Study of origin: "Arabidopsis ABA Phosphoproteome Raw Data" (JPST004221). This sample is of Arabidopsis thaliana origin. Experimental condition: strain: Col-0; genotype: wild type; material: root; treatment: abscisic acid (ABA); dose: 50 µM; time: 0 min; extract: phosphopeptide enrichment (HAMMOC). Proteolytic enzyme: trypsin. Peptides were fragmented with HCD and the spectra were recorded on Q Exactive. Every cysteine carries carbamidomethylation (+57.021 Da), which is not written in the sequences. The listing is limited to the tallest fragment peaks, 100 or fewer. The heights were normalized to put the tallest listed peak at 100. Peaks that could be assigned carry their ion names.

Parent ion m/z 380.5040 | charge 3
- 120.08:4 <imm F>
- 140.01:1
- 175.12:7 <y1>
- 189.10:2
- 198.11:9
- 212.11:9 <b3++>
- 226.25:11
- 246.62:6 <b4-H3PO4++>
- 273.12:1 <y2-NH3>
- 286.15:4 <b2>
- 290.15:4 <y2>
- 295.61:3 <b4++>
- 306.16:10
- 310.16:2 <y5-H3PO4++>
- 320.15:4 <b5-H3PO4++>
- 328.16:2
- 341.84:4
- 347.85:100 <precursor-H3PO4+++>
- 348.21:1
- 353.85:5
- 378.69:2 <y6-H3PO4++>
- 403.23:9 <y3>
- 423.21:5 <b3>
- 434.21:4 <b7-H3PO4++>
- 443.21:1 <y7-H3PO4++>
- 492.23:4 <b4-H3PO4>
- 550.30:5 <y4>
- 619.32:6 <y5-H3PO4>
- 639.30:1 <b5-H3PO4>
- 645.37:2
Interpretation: REHS[Phospho]FLDR (confident, 99%)
Molecular formula: C45H71N16O17P
Calculated mass: 1138.4921 Da
Mass error: -1.7 ppm
Intensity explained: 79%
Bond coverage: 6 of 7
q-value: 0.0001
Measured neutral mass: 1138.490 Da
Order taken from the database: R1-E2